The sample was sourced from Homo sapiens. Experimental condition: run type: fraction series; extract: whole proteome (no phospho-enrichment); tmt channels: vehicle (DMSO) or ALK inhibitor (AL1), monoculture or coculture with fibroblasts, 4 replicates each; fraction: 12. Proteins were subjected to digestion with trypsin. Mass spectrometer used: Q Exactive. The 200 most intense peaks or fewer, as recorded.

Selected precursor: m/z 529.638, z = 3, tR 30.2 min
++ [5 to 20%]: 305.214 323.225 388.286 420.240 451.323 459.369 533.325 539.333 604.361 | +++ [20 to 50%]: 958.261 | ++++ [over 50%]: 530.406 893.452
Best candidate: [TMTpro]-DLASSDSRK[TMTpro]
Estimated confidence: 98%
Other candidates: none found
PTMs: a TMTpro tag on the N-terminus and a TMTpro tag on K9
Share of listed intensity explained: 46%
Bond coverage: 5 of 8
Precursor neutral mass: 1585.892 Da
Peak assignments: {"305.21": "whole tag", "420.24": "b1", "451.32": "y1", "533.33": "b2", "604.36": "b3", "893.45": "b6"}